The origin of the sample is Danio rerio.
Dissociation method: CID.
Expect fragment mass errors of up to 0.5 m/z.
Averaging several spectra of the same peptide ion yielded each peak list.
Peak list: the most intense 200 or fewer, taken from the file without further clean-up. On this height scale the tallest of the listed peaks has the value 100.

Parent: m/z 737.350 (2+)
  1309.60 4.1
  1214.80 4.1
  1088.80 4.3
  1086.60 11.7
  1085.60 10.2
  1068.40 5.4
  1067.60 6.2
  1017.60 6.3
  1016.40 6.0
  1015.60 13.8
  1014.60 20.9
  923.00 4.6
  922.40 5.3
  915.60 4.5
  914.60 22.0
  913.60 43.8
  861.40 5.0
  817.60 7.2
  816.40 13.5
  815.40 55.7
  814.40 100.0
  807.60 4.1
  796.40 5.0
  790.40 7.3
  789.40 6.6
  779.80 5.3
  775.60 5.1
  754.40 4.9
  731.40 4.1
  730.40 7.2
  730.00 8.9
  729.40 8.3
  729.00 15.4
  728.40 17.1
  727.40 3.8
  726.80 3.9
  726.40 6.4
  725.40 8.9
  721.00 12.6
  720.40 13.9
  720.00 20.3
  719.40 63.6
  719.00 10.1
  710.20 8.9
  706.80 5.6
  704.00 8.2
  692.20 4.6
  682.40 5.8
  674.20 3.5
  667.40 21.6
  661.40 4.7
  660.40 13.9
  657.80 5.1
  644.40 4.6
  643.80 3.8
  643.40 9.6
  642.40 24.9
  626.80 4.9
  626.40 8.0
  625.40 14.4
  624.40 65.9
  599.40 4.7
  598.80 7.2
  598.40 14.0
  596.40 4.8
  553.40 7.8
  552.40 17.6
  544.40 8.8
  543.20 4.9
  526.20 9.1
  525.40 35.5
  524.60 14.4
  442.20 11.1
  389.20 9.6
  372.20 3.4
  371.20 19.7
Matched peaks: 552.40 -> y4+, 667.40 -> y5+ +D, 814.40 -> y6+ +F, 913.60 -> y7+ +V, 1014.60 -> y8+ +T, 1085.60 -> y9+ +A, 389.20 -> b3+ +EMQ, 660.40 -> b6+ +ATV, 922.40 -> b8+ +FD, 796.40 -> y6-H2O+, 598.40 -> y10-H2O++, 371.20 -> b3-H2O+, 442.20 -> b4-H2O+, 544.40 -> b5-NH3+, 642.40 -> b6-H2O+, 789.40 -> b7-H2O+, 790.40 -> b7-NH3+, 1309.60 -> b11-H2O+, 728.40 -> prec-H2O++, 553.40 -> y4+ 13C, 661.40 -> b6+ 13C, 815.40 -> y6+ 13C, 914.60 -> y7+ 13C, 1015.60 -> y8+ 13C
Leading candidate: EMQATVFDYLEK [near certain, 98%]
Modified residues: none
Formula: C66H100N14O22S
Calculated mass: 1472.6857 Da
Intensity explained: 47%
Bond coverage: 6 of 11